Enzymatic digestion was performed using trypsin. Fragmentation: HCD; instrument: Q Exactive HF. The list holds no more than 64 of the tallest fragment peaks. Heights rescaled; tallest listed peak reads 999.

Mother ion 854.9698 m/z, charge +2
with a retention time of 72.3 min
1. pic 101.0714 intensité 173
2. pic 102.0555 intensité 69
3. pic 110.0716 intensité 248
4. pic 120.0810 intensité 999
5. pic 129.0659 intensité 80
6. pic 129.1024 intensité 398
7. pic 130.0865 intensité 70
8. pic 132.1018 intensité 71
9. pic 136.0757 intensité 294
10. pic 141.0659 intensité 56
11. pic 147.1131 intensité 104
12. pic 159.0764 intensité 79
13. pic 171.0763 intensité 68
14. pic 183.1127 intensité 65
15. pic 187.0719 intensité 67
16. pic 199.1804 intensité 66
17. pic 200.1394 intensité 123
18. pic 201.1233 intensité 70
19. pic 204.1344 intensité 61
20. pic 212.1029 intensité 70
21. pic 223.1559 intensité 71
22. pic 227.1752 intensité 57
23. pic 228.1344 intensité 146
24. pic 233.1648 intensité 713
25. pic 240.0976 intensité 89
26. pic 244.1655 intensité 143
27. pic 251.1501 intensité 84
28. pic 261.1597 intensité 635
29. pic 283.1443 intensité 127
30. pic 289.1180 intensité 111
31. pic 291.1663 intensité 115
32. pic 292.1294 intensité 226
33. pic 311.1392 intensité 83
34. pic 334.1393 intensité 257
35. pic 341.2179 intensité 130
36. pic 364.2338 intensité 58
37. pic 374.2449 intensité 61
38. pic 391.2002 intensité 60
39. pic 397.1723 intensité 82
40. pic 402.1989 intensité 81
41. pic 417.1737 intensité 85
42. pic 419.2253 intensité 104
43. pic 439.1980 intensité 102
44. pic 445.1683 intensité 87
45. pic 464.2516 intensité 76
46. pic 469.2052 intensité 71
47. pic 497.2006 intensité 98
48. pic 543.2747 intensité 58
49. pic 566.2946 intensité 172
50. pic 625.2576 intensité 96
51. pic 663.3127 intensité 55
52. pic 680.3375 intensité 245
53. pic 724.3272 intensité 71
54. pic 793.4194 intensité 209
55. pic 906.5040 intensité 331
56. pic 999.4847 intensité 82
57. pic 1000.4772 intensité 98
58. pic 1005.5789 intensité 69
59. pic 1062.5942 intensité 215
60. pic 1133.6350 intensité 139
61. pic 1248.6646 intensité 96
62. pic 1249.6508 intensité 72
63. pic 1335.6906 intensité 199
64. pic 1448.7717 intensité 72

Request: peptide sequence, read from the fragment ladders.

Neutral mass 1707.925 Da (precursor m/z 854.9698, 2+).

The y series is read from the C-terminus and starts from water plus a proton (19.018):
y1 147.1131: +128.0953 = K
y3 291.1663: +144.0532 = a gap (could be G + S, in either order)
y4 419.2253: +128.0590 = Q
y5 566.2946: +147.0693 = F
y6 680.3375: +114.0429 = N
y7 793.4194: +113.0819 = L/I
y8 906.5040: +113.0846 = L/I
y9 1005.5789: +99.0749 = V
y10 1062.5942: +57.0153 = G
y11 1133.6350: +71.0408 = A
y12 1248.6646: +115.0296 = D
y13 1335.6906: +87.0260 = S
y14 1448.7717: +113.0811 = L/I
Last y ion to MH+: 260.16 = a gap (could be F + L/I, in either order)

From a start of one proton (1.007), the b ions read from the N-terminal end:
b2 261.1597: +260.1524 = a gap (could be F + L/I, in either order)
b3 374.2449: +113.0852 = L/I

So far the sequence reads [260.1524]LSDAGVLLNFQ[144.0532]K, with masses in place of the unread parts. L is written for L/I.

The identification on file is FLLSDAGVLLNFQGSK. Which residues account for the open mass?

Gap 260.1524 -> FL (260.152)
Gap 144.0532 -> GS (144.053)
Its calculated mass is 1707.920 Da, and the precursor gives 1707.925.

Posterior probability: 0.99
Ion assignments: 101.07: imm. Q | 120.08: imm. F | 129.07: int(AG) | 129.10: y1-H2O | 130.09: y1-NH3 | 147.11: y1 | 159.08: int(DA-CO) | 183.11: int(LS-H2O) | 187.07: int(DA) | 199.18: int(LL-CO) | 200.14: int(LN-CO) | 201.12: int(LS) | 227.18: int(LL) | 228.13: int(LN) | 233.16: a2 | 261.16: b2 | 291.17: y3 | 341.22: int(LLN) | 374.24: b3 | 402.20: y4-NH3 | 419.23: y4 | 566.29: y5 | 663.31: y6-NH3 | 680.34: y6 | 793.42: y7 | 906.50: y8 | 1005.58: y9 | 1062.59: y10 | 1133.64: y11 | 1248.66: y12 | 1335.69: y13 | 1448.77: y14